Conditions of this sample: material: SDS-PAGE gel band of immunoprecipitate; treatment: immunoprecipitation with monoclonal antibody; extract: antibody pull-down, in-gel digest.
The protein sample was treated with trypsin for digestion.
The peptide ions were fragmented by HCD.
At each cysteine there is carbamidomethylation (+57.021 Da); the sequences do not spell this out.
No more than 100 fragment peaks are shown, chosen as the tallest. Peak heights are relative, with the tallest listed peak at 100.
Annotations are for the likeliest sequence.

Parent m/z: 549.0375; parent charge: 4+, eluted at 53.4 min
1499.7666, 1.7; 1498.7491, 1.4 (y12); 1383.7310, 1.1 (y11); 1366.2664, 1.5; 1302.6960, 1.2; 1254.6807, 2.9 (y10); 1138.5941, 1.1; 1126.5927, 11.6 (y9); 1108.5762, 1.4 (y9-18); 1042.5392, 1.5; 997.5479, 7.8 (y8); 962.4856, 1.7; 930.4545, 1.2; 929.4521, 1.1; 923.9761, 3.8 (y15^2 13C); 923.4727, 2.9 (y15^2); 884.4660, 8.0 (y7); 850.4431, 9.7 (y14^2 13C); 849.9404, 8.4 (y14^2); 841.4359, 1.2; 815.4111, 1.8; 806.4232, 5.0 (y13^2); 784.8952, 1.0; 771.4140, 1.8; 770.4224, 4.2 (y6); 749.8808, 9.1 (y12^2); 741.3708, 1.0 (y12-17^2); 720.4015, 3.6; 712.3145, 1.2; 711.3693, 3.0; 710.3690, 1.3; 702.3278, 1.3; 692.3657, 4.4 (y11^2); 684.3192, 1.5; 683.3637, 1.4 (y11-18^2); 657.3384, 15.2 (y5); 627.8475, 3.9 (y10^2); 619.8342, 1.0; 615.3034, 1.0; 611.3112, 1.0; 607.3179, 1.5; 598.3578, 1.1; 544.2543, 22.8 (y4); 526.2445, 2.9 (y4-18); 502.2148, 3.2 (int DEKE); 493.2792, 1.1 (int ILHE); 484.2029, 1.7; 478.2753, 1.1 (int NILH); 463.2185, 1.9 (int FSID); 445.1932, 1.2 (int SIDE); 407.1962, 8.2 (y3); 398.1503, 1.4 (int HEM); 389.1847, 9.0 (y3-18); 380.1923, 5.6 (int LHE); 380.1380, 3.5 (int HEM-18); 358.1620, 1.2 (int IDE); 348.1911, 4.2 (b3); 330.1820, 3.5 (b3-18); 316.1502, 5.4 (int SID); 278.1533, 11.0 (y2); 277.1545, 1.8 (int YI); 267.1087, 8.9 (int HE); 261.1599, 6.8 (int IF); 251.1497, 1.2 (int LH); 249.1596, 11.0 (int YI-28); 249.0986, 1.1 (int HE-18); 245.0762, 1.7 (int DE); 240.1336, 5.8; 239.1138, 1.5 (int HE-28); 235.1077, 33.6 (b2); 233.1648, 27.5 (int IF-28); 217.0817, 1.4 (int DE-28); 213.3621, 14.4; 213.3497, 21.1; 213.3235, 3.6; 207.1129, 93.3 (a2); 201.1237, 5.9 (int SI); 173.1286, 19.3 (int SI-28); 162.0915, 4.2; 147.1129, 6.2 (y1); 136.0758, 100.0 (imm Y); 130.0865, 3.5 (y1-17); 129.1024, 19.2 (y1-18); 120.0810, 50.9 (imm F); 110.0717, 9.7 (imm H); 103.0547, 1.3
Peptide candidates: {"AYIFSIDEKELNILHEMK": 0.99}
Chemical formula: C100H157N23O30S
Mass error: +1.0 ppm
Bond coverage: 16 of 17
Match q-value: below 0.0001
Taxon: Homo sapiens
Measured neutral mass: 2192.121 Da
Residues whose order the peaks leave open: A1-Y2